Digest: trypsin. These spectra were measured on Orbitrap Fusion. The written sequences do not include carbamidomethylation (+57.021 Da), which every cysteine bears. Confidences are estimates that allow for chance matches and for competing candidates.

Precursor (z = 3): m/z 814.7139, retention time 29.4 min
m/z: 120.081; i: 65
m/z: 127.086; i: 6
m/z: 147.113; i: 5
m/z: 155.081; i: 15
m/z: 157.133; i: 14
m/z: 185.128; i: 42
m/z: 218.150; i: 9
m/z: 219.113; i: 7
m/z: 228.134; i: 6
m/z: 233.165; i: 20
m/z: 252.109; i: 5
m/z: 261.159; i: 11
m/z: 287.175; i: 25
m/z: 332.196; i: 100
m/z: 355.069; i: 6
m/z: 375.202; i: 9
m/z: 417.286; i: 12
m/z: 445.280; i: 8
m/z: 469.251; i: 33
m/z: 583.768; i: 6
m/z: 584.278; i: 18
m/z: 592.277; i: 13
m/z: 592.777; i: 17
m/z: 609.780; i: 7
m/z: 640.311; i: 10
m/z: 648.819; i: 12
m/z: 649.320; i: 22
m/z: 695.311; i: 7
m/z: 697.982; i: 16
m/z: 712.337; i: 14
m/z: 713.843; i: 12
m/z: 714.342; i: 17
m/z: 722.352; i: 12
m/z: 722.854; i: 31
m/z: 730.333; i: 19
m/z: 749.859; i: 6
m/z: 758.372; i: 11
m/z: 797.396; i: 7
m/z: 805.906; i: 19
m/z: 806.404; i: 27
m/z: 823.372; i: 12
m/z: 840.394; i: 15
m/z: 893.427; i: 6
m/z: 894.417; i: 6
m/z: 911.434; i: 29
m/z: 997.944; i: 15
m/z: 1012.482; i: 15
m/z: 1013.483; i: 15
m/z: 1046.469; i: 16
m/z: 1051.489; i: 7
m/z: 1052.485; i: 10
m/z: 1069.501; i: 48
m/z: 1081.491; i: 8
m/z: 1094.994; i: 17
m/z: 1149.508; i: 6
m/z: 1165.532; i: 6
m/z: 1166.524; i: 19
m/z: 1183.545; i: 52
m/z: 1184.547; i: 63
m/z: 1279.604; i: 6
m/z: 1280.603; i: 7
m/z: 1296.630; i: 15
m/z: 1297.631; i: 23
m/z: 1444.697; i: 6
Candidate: GPVPPPMHHHHHGMGMPYGGVGR (prob. 90%)
PTMs: none | Theoretical neutral mass: 2441.1204 Da | Precursor error: -0.2 ppm | Share of listed intensity explained: 15% | Cleavages seen: 7 of 22 | Order taken from the database: G1-P2, P6-H11, G13-M14, G15-R23
Fragment assignments:
127.086	a2
155.081	b2
609.780	y12++
730.333	y20+++
893.427	y9
997.944	y18++
1046.469	y19++
1081.491	y11
1094.994	y20++
1184.547	y22-NH3++
Probable co-eluting peptide: LAFLNGTAQQDHNAK (2+), giving y1 147.113, b2 185.128, y2 218.150, b3 332.196, b4 445.280, y4 469.251, y5 584.278, y6 712.337, y7 840.394, y8 911.434, y9 1012.482, y10 1069.501, y11 1183.545, b12 1296.630